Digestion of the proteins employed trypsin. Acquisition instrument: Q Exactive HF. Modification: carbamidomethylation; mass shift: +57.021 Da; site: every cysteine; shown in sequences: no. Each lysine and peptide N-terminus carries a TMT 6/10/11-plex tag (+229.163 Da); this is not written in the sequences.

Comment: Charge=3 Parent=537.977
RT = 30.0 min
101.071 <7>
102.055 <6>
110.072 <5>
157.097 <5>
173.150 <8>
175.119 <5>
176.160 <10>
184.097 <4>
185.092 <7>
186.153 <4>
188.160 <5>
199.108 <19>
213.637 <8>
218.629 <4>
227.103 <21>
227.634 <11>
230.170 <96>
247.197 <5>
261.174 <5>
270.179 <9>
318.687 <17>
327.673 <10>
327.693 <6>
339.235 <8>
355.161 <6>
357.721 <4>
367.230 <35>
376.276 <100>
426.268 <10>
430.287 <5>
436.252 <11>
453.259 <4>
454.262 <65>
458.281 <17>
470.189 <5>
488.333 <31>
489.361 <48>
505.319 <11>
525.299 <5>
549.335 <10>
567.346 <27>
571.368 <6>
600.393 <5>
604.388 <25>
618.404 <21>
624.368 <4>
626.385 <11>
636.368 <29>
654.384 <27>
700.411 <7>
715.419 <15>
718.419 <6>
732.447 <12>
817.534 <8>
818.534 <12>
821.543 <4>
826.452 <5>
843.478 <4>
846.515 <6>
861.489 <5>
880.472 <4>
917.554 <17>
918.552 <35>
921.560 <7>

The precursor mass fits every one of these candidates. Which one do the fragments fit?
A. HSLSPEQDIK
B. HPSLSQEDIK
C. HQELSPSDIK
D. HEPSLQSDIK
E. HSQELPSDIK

HSLSPEQDIK, candidate A. Count of matched b and y ions: 12 for A, 5 for B, 4 for C, 4 for D and 6 for E.

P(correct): 99%
Interpreted peaks: imm Q 101.071, imm E 102.055, imm H 110.072, internal-SP-CO 157.097, internal-SP 185.092, internal-PE-CO 199.108, b2-H2O++ 218.629, internal-PE 227.103, b2++ 227.634, intact tag 230.170, b4-H2O++ 318.687, b4++ 327.693, a1 339.235, internal-PEQ 355.161, y4-H2O++ 357.721, b1 367.230, y1 376.276, a2 426.268, b2-H2O 436.252, b2 454.262, internal-PEQD 470.189, y2 489.361, b3-H2O 549.335, b3 567.346, y3 604.388, a4 626.385, b4-H2O 636.368, b4 654.384, y4-NH3 715.419, y4 732.447, y5-H2O 843.478, y5 861.489, b6 880.472